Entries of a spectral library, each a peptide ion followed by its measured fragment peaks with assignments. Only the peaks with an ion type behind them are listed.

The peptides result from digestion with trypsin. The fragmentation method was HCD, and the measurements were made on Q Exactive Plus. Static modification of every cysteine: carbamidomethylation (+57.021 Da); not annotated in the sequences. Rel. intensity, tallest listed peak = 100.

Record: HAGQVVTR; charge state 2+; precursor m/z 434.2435
<pre>
peak 72.081 I=7 (imm V)
peak 74.060 I=2 (imm T)
peak 84.045 I=3 (imm Q-NH3)
peak 101.071 I=4 (imm Q)
peak 110.071 I=100 (imm H)
peak 112.087 I=2 (imm R-NH3)
peak 158.092 I=2 (y1-NH3)
peak 175.118 I=10 (y1)
peak 181.108 I=19 (a2)
peak 186.087 I=3 (int GQ)
peak 209.103 I=21 (b2)
peak 248.113 I=3 (b3-H2O)
peak 257.123 I=3 (int AGQ)
peak 259.139 I=3 (y2-NH3)
peak 276.166 I=1 (y2)
peak 285.155 I=3 (int GQV)
peak 356.191 I=2 (int AGQV)
peak 358.208 I=1 (y3-NH3)
peak 394.180 I=1 (b4)
peak 425.238 I=1 (parent-H2O^2)
peak 659.381 I=9 (y6)
peak 730.418 I=8 (y7)
</pre>
How sure: secure, 99%